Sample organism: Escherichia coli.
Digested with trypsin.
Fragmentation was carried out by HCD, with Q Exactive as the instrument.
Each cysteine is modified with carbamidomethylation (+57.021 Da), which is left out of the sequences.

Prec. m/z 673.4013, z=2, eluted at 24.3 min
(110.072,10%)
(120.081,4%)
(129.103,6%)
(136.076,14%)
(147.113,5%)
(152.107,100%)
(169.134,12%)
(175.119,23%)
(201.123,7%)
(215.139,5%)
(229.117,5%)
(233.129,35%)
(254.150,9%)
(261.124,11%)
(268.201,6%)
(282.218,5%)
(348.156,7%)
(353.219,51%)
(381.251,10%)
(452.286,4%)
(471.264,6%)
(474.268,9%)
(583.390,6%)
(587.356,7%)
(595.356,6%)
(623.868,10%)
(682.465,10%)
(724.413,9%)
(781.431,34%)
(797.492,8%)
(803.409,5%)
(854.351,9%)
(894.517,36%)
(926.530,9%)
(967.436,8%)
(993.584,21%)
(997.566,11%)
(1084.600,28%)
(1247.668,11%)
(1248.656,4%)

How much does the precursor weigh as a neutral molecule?
Result 1344.788 Da; calc: (m/z − 1.00728) × 2.

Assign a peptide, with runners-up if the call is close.
* VGK[Crotonyl]VLGHLGLER [99%]

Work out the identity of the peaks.
110.072: immonium H; 129.103: a2; 175.119: y1; 353.219: b3; 452.286: b4; 474.268: y4; 587.356: y5; 595.356: y10++; 623.868: y11++; 724.413: y6; 781.431: y7; 894.517: y8; 993.584: y9

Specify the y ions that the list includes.
y1, y4, y5, y6, y7, y8, y9, y10 and y11.

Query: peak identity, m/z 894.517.
Ion y8 is the peak at m/z 894.517: the last 8 residues (LGHLGLER), charge 1+.